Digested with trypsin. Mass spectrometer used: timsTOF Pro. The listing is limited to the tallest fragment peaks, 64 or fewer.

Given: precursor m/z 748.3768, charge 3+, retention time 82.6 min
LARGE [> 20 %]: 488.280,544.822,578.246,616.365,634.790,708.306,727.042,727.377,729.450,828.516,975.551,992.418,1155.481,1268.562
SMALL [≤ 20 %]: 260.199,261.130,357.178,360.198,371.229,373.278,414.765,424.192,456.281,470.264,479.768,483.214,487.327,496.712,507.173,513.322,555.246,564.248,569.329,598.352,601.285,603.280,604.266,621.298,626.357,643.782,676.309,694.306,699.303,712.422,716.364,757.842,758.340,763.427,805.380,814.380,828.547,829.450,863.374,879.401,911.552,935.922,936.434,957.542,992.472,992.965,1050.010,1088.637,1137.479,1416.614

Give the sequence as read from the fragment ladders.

Neutral mass 2242.109 Da (precursor m/z 748.3768, 3+).

We read the y series from the C-terminus, starting from water plus a proton (19.018):
y2 260.199: +241.181 = a gap (could be K + L/I, in either order)
y3 373.278: +113.079 = L/I
y4 487.327: +114.049 = N
y5 616.365: +129.038 = E
y6 729.450: +113.085 = L/I
y7 828.516: +99.066 = V
y8 975.551: +147.035 = M(+15.99)
y9 1088.637: +113.086 = L/I
MH+ exceeds the last y ion by 1154.48, corresponding to a gap of unknown composition

b series read N-terminus first; origin at a proton (1.007):
b(n) 371.229: +370.222 = a gap of unknown composition
b(n) 601.285: +230.056 = maybe D + D
b(n) 863.374: +262.089 = a gap (could be D + F, or M + M, in either order)
b(n) 992.418: +129.044 = E
b(n) 1155.481: +163.063 = Y
b(n) 1268.562: +113.081 = L/I

So far the sequence reads (370.222 Da)(230.056 Da)(262.089 Da)EYLM(+15.99)VLENL(241.181 Da), with masses in place of the unread parts. Read L as L or I.

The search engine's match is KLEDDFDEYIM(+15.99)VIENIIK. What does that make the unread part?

370.222 = KLE (calculated 370.222)
230.056 = DD (calculated 230.054)
262.089 = FD (calculated 262.095)
241.181 = IK (calculated 241.179)
Whole peptide: calculated 2242.108 Da, measured 2242.109.

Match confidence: 99%
Peak assignments:
| m/z | ion |
|---|---|
| 975.551 | y8 |
| 729.450 | y6 |
| 828.516 | y7 |
| 992.418 | b8 |
| 1155.481 | b9 |
| 616.365 | y5 |
| 708.306 | b11(2+) |
| 727.377 | prec-CH4SO(3+)+i |
| 544.822 | y9(2+) |
| 488.280 | y8(2+) |
| 1268.562 | b10 |
| 727.042 | prec-CH4SO(3+) |
| 578.246 | b9(2+) |
| 634.790 | b10(2+) |
| 487.327 | y4 |
| 863.374 | b7 |
| 1088.637 | y9 |
| 911.552 | y8-CH4SO |
| 496.712 | b8(2+) |
| 758.340 | b12(2+)+i |
| 992.965 | y16-NH3(2+) |
| 757.842 | b12(2+) |
| 626.357 | y10(2+) |
| 456.281 | y8-CH4SO(2+) |
| 360.198 | IM(+15.99)V internal |
| 699.303 | b11-H2O(2+) |
| 601.285 | b5 |
| 814.380 | b13(2+) |
| 371.229 | b3 |
| 260.199 | y2 |
| 373.278 | y3 |
| 957.542 | y8-H2O |
| 424.192 | YIM(+15.99) internal |
| 598.352 | y5-H2O |
| 357.178 | IEN internal |
| 1137.479 | b9-H2O |
| 935.922 | b15(2+) |
| 414.765 | y7(2+) |
| 479.768 | y8-NH3(2+) |
| 507.173 | EDDF internal |
| 712.422 | y6-NH3 |
| 805.380 | b13-H2O(2+) |
| 992.472 | b16(2+) |
| 470.264 | IENI internal |